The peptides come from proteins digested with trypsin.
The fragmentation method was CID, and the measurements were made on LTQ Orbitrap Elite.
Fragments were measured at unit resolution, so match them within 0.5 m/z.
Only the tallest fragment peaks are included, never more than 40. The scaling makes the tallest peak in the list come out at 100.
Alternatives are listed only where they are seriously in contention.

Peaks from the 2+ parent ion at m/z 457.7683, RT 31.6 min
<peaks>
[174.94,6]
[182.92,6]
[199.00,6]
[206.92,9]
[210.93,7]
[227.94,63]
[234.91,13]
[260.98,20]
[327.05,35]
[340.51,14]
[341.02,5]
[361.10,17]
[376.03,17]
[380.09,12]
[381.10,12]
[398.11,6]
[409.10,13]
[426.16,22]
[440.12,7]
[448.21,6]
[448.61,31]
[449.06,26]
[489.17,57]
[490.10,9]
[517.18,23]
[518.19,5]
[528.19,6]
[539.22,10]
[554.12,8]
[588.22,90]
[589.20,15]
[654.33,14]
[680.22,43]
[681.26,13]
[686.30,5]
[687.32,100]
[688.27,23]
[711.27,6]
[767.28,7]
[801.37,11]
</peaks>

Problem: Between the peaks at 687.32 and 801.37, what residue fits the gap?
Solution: Gap: 114.05 | Match: asparagine (N) | Residue mass: 114.04

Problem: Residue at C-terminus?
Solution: Lysine [K].

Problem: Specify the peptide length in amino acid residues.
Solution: Peptide length = 8 residues.

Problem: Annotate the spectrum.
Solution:
210.93  b2-NH3
227.94  b2
260.98  y2
327.05  b3
376.03  y3
398.11  a4
409.10  b4-NH3
426.16  b4
448.61  parent-H2O 2+
489.17  y4
490.10  y4 isotope
539.22  b5
588.22  y5
589.20  y5 isotope
654.33  b6
687.32  y6
688.27  y6 isotope
801.37  y7

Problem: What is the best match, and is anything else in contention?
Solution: INVVIDNK
Probability correct: 0.99

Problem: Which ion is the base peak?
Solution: The peak at m/z 687.32 is assigned to y6, which represents the last 6 residues (VVIDNK), charge 1+.